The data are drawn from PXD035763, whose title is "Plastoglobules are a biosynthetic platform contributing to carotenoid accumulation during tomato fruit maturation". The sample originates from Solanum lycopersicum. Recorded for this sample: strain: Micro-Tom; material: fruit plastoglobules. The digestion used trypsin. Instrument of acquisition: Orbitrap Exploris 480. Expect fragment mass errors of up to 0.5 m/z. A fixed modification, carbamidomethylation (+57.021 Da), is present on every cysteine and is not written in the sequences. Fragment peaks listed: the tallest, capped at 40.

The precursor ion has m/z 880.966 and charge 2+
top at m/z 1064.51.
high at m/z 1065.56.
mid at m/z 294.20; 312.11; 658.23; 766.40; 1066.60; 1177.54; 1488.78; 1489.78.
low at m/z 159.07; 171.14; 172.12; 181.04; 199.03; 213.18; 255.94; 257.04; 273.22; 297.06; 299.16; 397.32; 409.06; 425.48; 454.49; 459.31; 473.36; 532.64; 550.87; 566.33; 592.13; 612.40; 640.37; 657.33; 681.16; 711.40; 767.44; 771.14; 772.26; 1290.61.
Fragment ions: 294.20 is y2+, 766.40 is y6+, 1064.51 is y9+, 532.64 is y9++, 1177.54 is y10+, 1290.61 is y11+, 1488.78 is y13+, 273.22 is b3+, 255.94 is b3-NH3+, 566.33 is b6-H2O+, 767.44 is y6+ isotope, 1065.56 is y9+ isotope, 1489.78 is y13+ isotope
Rank 1: NGTPTLIPSNPFDLFK (0.90)
Mods: none; Elemental formula: C82H125N19O24; Bond coverage: 6 of 15; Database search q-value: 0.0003; Source protein: protoporphyrinogen oxidase (A0A3Q7FEP9); Location: 655-670; Measured neutral mass: 1759.917 Da